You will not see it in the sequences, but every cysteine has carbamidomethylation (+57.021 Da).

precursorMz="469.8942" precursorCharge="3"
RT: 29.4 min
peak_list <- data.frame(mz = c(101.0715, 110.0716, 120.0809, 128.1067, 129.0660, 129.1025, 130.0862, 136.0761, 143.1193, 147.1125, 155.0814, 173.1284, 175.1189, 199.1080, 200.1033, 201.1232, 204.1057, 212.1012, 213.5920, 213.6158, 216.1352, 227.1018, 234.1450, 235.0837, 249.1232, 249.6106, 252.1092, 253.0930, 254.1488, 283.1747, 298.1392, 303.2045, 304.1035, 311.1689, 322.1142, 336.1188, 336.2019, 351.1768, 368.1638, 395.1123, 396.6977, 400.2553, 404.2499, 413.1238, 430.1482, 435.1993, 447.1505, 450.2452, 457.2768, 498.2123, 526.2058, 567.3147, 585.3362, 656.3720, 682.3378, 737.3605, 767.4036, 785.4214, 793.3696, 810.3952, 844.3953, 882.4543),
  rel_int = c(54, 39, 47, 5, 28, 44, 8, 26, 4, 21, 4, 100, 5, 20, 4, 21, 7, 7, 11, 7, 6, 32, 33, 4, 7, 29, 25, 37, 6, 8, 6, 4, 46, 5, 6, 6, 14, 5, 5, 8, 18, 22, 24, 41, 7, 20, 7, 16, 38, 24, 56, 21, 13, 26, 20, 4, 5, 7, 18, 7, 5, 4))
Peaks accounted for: 101.0715 (Q immonium); 110.0716 (H immonium); 129.1025 (y1-H2O+); 130.0862 (y1-NH3+); 147.1125 (y1+); 212.1012 (int GPG); 235.0837 (b2-H2O+); 253.0930 (b2+); 254.1488 (int PGV); 298.1392 (int PEA); 303.2045 (y3+); 311.1689 (int GPGV); 395.1123 (b3-H2O+); 400.2553 (y4+); 413.1238 (b3+); 457.2768 (y5+); 498.2123 (a4+); 526.2058 (b4+); 585.3362 (y6+); 656.3720 (y7+); 767.4036 (y8-H2O+); 785.4214 (y8+)
Candidate sequences:
1. HDCIPEAQGPGVK	0.99
Theoretical neutral mass: 1406.6612 Da
Bonds covered: 10 of 12
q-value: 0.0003
From protein: Maltase (DPMN_083432, A0A9D3Y8W0)
Protein positions: 1020-1032
Protein's organism: Dreissena polymorpha
Stretches of unproven order: H1-D2, G11-V12
Looks chimeric with: GAQDYGLSK (2+, m/z 469.73): 129.0660 (b2+); 234.1450 (y2+); 404.2499 (y4+); 567.3147 (y5+); 682.3378 (y6+); 810.3952 (y7+)

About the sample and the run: The sample derives from Dreissena polymorpha. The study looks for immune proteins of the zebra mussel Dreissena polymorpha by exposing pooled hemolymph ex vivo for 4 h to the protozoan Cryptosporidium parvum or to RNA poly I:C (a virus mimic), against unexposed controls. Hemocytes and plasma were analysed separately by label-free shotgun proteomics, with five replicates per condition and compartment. Peptides were produced with trypsin as the protease. MS/MS acquired on Q Exactive HF.